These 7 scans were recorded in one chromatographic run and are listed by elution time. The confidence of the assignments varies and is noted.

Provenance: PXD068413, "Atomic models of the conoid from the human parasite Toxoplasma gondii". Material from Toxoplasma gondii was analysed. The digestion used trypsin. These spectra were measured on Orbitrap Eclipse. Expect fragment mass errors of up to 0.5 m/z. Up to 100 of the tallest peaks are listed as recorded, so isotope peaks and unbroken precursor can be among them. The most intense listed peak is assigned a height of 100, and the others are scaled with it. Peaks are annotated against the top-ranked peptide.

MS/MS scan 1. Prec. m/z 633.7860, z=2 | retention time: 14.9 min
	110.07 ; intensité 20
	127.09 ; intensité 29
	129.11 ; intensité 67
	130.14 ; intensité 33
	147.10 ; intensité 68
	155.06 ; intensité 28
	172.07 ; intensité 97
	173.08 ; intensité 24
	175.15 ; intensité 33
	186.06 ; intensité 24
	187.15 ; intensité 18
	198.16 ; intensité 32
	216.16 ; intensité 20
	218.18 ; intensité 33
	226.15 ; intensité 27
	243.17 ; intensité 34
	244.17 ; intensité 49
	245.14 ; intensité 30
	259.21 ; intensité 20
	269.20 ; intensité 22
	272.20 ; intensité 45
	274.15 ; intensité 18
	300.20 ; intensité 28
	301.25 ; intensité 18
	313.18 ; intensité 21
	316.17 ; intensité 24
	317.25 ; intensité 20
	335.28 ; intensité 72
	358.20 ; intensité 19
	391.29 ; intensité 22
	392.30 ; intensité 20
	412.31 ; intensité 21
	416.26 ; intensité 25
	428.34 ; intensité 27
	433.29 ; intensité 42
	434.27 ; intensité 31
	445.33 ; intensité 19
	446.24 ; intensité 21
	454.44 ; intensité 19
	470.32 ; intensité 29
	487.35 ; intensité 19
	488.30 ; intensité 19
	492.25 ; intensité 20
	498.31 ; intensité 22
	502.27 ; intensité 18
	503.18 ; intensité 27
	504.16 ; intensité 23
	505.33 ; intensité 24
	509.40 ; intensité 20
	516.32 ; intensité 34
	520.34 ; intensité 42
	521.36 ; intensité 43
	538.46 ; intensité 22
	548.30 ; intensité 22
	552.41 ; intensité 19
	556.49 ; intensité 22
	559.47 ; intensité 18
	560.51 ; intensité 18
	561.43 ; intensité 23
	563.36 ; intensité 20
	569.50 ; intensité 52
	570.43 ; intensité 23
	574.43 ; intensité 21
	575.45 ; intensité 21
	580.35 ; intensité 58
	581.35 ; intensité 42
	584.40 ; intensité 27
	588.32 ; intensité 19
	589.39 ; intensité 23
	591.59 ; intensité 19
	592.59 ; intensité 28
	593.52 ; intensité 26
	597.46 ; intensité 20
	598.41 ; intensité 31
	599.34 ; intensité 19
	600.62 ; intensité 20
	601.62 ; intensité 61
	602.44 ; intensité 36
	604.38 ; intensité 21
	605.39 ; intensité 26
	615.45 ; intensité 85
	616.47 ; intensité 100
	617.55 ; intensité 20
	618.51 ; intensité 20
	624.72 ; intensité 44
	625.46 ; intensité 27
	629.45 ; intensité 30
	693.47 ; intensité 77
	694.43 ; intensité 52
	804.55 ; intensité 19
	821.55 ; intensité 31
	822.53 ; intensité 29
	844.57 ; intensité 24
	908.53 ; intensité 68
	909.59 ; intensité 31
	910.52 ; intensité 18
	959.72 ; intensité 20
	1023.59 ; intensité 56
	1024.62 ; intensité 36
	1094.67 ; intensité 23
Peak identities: [(147.10, "y1"), (218.18, "y2"), (433.29, "y4"), (580.35, "y5"), (693.47, "y6"), (821.55, "y7"), (908.53, "y8"), (1023.59, "y9"), (1094.67, "y10"), (605.39, "y11(2+)"), (173.08, "b2"), (244.17, "b3"), (446.24, "b5"), (574.43, "b6"), (129.11, "y1-H2O"), (416.26, "y4-NH3"), (563.36, "y5-NH3"), (155.06, "b2-H2O"), (226.15, "b3-H2O"), (216.16, "a3"), (624.72, "precursor-H2O(2+)"), (909.59, "y8 13C"), (1024.62, "y9 13C")]
Best candidate: GN(+0.98)ADSQLM(+15.99)NTAK, tentative, 50%; GNADSQ(+0.98)LM(+15.99)NTAK, speculative, 25%; GNADSQLM(+15.99)N(+0.98)TAK, speculative, 15%
The fragments leave the site open.
Protein match: ADP/ATP translocase (TGME49_249900, A0A125YLS6)
Taxon: Toxoplasma gondii

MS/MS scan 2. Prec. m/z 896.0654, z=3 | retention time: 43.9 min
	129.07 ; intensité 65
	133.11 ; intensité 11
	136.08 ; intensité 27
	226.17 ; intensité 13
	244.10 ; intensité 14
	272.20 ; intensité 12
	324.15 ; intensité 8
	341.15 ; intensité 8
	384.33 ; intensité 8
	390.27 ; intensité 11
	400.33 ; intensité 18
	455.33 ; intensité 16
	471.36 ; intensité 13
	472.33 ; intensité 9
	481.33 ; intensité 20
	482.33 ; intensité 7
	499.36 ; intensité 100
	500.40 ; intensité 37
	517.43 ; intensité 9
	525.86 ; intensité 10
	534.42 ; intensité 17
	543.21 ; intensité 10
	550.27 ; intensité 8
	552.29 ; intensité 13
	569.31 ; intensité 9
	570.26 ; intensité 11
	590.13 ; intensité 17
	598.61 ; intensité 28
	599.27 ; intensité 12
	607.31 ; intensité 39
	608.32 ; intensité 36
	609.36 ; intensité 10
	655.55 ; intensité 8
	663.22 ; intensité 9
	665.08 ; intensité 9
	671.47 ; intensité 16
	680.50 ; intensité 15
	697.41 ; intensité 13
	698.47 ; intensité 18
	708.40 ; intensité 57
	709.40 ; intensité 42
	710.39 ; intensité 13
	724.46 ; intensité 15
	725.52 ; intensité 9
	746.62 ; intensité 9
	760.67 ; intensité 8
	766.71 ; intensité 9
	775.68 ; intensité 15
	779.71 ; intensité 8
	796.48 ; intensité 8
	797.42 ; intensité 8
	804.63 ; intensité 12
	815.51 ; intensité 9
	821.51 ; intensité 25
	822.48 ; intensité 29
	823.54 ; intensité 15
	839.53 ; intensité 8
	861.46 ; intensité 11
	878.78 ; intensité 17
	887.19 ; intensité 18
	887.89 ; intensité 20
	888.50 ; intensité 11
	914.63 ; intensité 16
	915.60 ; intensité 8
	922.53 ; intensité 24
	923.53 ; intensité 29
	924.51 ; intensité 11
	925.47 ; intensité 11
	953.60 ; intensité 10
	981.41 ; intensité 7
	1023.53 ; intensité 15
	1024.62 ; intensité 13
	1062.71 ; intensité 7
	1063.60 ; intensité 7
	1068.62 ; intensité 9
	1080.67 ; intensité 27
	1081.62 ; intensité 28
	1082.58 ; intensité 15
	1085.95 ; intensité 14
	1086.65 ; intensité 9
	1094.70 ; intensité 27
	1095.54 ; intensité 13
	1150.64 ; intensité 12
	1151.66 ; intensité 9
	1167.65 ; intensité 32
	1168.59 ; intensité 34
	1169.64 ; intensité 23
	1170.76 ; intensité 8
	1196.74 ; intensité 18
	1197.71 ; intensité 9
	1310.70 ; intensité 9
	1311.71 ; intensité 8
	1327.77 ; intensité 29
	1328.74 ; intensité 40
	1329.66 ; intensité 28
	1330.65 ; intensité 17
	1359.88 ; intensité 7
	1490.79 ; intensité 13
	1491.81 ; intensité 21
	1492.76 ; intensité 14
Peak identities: [(390.27, "y3"), (550.27, "y4"), (607.31, "y5"), (708.40, "y6"), (821.51, "y7"), (922.53, "y8"), (1023.53, "y9"), (1080.67, "y10"), (1167.65, "y11"), (1327.77, "y12"), (1490.79, "y13"), (1094.70, "y19(2+)"), (272.20, "b3"), (400.33, "b4"), (499.36, "b5"), (724.46, "b7"), (839.53, "b8"), (953.60, "b9"), (1068.62, "b10"), (1196.74, "b11"), (1359.88, "b12"), (680.50, "b12(2+)"), (760.67, "b13(2+)"), (129.07, "y1-H2O"), (1062.71, "y10-H2O"), (1150.64, "y11-NH3"), (481.33, "b5-H2O"), (822.48, "b8-NH3"), (671.47, "b12-H2O(2+)"), (471.36, "a5"), (136.08, "immonium Y"), (500.40, "b5 13C"), (725.52, "b7 13C"), (823.54, "b8-NH3 13C"), (1151.66, "y11-NH3 13C"), (1197.71, "b11 13C")]
Best candidate: DGVKVPQDNN(+0.98)QYC(+57.02)SGTTLTGC(+57.02)NEK, fair, 80%; DGVKVPQDN(+0.98)NQYC(+57.02)SGTTLTGC(+57.02)NEK, speculative, 10%; DGVKVPQDNNQ(+0.98)YC(+57.02)SGTTLTGC(+57.02)NEK, speculative, 5%
The fragments leave the site open.

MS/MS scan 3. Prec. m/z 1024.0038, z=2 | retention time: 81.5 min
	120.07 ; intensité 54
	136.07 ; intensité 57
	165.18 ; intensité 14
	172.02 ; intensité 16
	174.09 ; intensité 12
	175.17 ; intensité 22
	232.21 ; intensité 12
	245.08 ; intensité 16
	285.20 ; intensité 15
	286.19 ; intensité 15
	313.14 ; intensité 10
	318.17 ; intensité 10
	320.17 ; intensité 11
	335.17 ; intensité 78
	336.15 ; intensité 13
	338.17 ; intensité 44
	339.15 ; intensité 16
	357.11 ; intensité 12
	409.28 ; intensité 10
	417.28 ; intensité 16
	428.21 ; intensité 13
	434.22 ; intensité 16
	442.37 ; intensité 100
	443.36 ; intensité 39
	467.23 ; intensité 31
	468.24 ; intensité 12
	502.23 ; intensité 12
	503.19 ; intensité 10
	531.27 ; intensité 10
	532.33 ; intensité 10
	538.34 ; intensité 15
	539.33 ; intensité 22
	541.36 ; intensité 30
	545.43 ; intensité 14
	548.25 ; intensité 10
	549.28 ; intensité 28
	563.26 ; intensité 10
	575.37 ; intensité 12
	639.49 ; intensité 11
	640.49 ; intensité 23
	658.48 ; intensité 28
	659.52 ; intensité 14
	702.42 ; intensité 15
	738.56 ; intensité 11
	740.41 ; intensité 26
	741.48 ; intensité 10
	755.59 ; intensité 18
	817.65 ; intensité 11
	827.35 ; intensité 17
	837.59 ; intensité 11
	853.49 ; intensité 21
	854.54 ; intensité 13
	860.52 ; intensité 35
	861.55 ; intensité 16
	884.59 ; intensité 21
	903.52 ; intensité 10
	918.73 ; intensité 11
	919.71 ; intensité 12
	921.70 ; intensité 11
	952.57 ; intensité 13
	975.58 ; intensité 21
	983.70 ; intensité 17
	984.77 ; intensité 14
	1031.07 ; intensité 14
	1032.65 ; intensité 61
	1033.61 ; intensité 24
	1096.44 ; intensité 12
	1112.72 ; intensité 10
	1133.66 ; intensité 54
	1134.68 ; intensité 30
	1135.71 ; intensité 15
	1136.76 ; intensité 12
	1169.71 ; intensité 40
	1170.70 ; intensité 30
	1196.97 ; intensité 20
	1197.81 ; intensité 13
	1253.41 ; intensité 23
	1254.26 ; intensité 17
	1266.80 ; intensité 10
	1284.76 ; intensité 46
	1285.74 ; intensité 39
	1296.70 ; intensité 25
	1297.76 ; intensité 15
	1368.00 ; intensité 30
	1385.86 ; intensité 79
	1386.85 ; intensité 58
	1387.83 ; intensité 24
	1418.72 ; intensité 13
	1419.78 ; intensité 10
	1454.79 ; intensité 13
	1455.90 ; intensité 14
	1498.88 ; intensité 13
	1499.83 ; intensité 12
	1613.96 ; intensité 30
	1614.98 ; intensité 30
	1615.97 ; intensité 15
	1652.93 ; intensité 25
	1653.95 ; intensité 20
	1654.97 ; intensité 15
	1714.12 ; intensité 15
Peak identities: [(175.17, "y1"), (232.21, "y2"), (442.37, "y4"), (541.36, "y5"), (640.49, "y6"), (755.59, "y7"), (884.59, "y8"), (983.70, "y9"), (1112.72, "y10"), (1169.71, "y11"), (1284.76, "y12"), (1385.86, "y13"), (1498.88, "y14"), (1613.96, "y15"), (172.02, "b2"), (335.17, "b3"), (434.22, "b4"), (549.28, "b5"), (318.17, "b3-NH3"), (417.28, "b4-NH3"), (531.27, "b5-H2O"), (860.52, "b8-H2O"), (136.07, "immonium Y"), (443.36, "y4 13C"), (861.55, "b8-H2O 13C"), (1170.70, "y11 13C"), (1285.74, "y12 13C"), (1386.85, "y13 13C"), (1499.83, "y14 13C"), (1614.98, "y15 13C")]
Best candidate: NGYVDITN(+0.98)GEVEDVVPLGR, firm, 98%
Explained intensity: 43%
Bonds covered: 16 of 18
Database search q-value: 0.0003
Protein match: Inner membrane complex protein 18 (TGME49_295360, A0A125YNR8)
Taxon: Toxoplasma gondii

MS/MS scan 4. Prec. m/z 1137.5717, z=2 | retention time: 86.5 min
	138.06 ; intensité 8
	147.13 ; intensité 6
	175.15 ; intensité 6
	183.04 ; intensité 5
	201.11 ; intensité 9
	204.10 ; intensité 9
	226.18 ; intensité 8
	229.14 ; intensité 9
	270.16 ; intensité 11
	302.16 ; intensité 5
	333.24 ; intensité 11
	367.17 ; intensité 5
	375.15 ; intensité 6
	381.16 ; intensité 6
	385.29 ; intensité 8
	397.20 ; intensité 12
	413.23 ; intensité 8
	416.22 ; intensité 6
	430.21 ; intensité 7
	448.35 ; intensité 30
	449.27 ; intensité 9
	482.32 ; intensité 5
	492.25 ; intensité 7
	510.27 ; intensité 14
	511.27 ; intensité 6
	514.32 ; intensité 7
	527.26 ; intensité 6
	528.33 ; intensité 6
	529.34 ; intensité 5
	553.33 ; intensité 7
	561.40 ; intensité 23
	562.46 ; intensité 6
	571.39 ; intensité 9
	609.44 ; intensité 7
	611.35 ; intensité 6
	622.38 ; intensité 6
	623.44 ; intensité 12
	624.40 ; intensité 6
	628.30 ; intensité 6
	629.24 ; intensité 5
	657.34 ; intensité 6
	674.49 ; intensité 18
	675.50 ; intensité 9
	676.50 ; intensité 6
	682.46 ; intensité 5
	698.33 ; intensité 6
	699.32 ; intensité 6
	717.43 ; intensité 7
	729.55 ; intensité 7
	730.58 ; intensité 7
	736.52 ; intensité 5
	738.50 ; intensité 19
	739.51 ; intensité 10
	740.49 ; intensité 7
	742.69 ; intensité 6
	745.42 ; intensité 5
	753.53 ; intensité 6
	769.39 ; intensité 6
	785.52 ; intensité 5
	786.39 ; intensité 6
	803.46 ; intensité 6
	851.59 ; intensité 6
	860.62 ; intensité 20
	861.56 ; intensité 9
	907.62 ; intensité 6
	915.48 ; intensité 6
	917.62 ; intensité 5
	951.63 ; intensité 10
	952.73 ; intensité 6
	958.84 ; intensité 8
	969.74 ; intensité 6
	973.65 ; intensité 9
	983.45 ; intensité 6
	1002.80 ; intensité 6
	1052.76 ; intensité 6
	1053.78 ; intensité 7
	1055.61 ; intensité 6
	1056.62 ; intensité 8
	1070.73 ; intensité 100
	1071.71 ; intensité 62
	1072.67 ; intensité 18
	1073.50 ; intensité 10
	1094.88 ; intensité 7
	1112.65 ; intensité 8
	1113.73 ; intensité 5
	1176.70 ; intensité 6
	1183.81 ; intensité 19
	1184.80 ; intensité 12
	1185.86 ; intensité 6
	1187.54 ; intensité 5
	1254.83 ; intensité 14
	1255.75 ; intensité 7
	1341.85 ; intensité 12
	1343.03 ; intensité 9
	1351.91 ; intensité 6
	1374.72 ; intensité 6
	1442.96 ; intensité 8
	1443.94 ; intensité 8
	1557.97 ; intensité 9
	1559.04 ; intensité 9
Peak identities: [(147.13, "y1"), (333.24, "y3"), (448.35, "y4"), (561.40, "y5"), (674.49, "y6"), (803.46, "y7"), (860.62, "y8"), (973.65, "y9"), (1070.73, "y10"), (1183.81, "y11"), (1254.83, "y12"), (1341.85, "y13"), (1442.96, "y14"), (1557.97, "y15"), (717.43, "b7"), (785.52, "y7-H2O"), (1052.76, "y10-H2O"), (1053.78, "y10-NH3"), (270.16, "b3-H2O"), (514.32, "b5-NH3"), (571.39, "b6-NH3"), (699.32, "b7-H2O"), (915.48, "b9-H2O"), (1187.54, "b12-NH3"), (449.27, "y4 13C"), (562.46, "y5 13C"), (675.50, "y6 13C"), (861.56, "y8 13C"), (1071.71, "y10 13C"), (1184.80, "y11 13C"), (1255.75, "y12 13C"), (1343.03, "y13 13C"), (1443.94, "y14 13C"), (1559.04, "y15 13C")]
Best candidate: STVENGEDTSALPLGELLN(+0.98)SVK, firm, 98%
Explained intensity: 51%
Bonds covered: 14 of 21
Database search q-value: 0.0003
Protein match: Uncharacterized protein (TGME49_295420, A0A125YIK6)
Taxon: Toxoplasma gondii

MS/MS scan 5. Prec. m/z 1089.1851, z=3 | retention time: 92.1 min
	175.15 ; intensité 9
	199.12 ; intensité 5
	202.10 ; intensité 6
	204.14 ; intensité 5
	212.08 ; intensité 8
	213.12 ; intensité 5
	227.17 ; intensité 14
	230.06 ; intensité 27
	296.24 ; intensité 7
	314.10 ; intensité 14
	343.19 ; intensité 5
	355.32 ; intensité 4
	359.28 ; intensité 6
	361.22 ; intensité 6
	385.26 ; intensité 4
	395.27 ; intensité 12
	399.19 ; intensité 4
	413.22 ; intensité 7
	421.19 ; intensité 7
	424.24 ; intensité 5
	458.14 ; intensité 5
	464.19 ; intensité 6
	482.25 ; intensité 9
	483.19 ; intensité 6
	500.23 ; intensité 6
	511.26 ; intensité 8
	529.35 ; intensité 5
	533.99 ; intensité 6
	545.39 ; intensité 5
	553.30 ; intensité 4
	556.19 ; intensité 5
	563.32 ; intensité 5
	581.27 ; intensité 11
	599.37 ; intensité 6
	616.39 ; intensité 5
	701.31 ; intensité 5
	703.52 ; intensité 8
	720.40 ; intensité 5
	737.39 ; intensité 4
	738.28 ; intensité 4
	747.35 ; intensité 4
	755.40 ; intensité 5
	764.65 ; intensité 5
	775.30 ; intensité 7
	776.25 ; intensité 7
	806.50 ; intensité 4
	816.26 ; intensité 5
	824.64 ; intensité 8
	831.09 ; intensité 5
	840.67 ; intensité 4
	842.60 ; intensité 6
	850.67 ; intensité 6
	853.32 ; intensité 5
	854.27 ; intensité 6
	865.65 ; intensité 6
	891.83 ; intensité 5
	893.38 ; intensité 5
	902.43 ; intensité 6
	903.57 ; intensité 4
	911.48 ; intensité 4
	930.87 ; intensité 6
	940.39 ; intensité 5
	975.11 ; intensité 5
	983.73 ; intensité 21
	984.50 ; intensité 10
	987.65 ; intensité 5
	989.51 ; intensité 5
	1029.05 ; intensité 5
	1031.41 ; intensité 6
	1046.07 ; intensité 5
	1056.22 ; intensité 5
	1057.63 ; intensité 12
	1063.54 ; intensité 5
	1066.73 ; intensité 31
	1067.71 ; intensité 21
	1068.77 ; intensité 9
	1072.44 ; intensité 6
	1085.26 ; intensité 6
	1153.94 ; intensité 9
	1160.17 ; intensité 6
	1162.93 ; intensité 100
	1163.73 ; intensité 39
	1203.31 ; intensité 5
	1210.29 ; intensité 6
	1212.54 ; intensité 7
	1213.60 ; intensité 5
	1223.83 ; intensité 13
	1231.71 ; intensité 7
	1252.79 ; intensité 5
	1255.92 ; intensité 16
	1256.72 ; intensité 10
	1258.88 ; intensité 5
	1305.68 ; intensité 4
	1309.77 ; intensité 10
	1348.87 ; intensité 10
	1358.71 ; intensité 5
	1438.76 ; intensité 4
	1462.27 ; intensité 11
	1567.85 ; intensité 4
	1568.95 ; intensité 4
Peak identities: [(175.15, "y1"), (361.22, "y3"), (545.39, "y5"), (616.39, "y6"), (703.52, "y7"), (840.67, "y8"), (1066.73, "y10"), (1252.79, "y11"), (1309.77, "y12"), (1438.76, "y13"), (983.73, "y18(2+)"), (1162.93, "y21(2+)"), (1255.92, "y23(2+)"), (1462.27, "y27(2+)"), (230.06, "b2"), (755.40, "b7"), (842.60, "b8"), (1067.71, "y10 13C")]
Best candidate: DNLPESVSVPN(+0.98)FPTSLEEGWPEHSAAIADR, fair, 75%

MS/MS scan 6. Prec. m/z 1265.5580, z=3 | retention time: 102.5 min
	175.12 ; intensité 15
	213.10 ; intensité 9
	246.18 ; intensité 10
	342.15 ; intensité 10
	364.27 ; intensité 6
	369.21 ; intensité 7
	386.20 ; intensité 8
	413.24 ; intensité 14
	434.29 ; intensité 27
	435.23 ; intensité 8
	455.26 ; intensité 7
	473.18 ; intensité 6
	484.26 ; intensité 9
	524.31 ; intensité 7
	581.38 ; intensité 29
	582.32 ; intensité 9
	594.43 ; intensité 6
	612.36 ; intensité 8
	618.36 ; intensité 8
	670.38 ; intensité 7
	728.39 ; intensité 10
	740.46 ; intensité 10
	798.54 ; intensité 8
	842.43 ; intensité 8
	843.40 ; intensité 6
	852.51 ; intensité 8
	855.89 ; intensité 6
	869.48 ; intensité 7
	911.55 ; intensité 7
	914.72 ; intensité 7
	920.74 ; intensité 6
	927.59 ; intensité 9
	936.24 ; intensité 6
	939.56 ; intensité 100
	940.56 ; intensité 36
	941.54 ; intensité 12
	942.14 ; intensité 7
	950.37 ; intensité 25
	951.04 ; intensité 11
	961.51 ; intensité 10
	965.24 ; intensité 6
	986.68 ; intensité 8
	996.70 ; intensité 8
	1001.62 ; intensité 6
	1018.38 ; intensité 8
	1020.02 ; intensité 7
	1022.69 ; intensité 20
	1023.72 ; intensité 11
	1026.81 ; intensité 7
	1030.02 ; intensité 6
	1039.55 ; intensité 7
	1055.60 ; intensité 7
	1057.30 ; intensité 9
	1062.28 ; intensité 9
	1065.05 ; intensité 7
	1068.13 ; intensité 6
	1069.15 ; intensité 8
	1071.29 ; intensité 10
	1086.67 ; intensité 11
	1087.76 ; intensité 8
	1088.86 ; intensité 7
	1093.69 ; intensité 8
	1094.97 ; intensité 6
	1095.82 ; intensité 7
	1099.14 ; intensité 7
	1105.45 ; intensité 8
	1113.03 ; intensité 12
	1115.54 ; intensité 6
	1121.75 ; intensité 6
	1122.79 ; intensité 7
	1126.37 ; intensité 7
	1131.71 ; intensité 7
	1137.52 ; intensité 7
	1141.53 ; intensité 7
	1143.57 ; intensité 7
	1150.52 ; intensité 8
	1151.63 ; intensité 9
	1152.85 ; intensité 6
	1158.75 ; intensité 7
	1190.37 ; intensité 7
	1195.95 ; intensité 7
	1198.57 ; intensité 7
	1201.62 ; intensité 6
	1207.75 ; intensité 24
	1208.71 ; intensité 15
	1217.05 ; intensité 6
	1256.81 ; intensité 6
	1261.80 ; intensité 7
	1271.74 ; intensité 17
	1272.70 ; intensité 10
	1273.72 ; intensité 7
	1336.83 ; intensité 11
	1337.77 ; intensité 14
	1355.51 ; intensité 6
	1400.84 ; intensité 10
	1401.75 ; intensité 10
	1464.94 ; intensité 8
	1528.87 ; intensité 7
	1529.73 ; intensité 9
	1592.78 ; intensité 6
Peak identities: [(175.12, "y1"), (246.18, "y2"), (434.29, "y4"), (581.38, "y5"), (728.39, "y6"), (842.43, "y7"), (939.56, "y8"), (1086.67, "y9"), (1271.74, "y11"), (1400.84, "y12"), (1528.87, "y13"), (1143.57, "b11"), (1256.81, "b12"), (386.20, "b4-H2O"), (1337.77, "b13-H2O"), (435.23, "y4 13C"), (582.32, "y5 13C"), (940.56, "y8 13C"), (1087.76, "y9 13C"), (1272.70, "y11 13C"), (1401.75, "y12 13C")]
Best candidate: EGGC(+57.02)SYSFGPTLVIGEPDEAAQQEGQM(+15.99)PNFFGMAR selected as M+1, good, 85%
Explained intensity: 35%
Bonds covered: 13 of 34
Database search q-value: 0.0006
Protein match: Eukaryotic porin, putative (TGME49_218280, A0A125YIH2)
Taxon: Toxoplasma gondii

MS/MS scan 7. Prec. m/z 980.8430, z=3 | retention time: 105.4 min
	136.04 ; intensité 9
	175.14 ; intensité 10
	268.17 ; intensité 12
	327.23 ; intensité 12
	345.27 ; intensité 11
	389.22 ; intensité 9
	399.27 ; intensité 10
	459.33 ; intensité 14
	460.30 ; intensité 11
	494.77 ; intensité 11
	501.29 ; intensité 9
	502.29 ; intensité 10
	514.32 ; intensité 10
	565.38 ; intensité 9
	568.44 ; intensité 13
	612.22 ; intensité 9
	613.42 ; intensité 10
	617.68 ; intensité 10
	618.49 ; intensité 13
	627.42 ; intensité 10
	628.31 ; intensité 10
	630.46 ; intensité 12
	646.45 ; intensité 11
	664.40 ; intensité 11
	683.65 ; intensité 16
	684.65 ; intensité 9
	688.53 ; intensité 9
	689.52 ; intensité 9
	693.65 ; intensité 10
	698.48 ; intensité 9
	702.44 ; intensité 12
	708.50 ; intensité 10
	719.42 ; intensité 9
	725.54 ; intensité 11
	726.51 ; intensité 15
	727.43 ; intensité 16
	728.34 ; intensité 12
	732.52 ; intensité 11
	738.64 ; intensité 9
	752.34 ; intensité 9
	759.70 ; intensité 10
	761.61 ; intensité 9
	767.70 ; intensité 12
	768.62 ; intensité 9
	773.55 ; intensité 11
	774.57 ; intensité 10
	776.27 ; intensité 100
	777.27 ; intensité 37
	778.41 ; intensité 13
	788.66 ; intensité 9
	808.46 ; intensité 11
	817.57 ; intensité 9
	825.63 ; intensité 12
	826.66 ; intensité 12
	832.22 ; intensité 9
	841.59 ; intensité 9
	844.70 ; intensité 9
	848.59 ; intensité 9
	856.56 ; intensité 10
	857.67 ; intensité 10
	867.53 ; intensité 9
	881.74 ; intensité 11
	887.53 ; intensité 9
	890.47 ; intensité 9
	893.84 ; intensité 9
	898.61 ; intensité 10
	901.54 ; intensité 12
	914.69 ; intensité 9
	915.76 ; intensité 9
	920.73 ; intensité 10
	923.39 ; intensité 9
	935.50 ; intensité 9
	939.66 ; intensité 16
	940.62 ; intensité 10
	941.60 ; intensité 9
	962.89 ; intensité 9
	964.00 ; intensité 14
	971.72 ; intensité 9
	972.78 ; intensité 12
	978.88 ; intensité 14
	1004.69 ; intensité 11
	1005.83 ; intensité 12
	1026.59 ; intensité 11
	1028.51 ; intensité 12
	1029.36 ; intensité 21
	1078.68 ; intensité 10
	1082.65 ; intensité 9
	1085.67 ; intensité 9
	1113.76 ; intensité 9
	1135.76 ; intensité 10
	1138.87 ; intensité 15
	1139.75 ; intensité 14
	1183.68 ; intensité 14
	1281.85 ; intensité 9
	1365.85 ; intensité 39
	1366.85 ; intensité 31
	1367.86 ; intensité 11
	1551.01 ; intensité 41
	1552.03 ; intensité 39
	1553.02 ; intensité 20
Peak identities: [(175.14, "y1"), (702.44, "y6"), (773.55, "y7"), (901.54, "y8"), (1085.67, "y10"), (1551.01, "y15"), (776.27, "y15(2+)"), (825.63, "y16(2+)"), (939.66, "y18(2+)"), (1138.87, "y22(2+)"), (345.27, "b4"), (501.29, "b6"), (664.40, "b7"), (327.23, "b4-H2O"), (727.43, "y14(2+) or y21(3+)"), (136.04, "immonium Y"), (1552.03, "y15 13C")]
Best candidate: DASAVGYPAVMN(+0.98)LVPPSIAALQAGHVFSR selected as M+1, good, 90%
Explained intensity: 26%
Bonds covered: 11 of 28
Protein match: Uncharacterized protein (TGME49_313780, A0A125YIG0)
Taxon: Toxoplasma gondii